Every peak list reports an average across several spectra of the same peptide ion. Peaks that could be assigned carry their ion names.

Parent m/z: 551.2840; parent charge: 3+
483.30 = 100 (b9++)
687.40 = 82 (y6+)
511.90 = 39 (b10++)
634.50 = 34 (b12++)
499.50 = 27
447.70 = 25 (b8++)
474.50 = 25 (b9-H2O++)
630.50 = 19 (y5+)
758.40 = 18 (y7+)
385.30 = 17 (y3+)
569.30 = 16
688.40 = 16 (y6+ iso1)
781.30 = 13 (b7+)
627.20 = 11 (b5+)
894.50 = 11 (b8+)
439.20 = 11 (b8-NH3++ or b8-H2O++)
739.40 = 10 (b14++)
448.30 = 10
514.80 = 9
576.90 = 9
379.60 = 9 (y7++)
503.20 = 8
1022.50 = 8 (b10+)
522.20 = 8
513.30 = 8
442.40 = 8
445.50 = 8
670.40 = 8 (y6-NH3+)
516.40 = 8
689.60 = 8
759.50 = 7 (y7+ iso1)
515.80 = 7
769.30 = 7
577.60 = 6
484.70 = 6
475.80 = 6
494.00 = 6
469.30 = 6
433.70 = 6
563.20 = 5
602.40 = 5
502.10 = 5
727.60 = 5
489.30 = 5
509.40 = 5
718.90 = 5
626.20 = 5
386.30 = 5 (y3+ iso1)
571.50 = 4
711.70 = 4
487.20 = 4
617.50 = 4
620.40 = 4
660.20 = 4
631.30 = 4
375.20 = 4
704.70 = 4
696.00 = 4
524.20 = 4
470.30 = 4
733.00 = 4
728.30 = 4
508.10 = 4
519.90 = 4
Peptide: DHINFPGLAGMNPLR [almost certain]
PTMs: none
Formula: C73H114N22O20S
Share of listed intensity explained: 63%
Protein's organism: Schizosaccharomyces pombe

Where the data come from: Sample: Schizosaccharomyces pombe. Fragmentation mode: CID. Fragment tolerance: 0.5 m/z.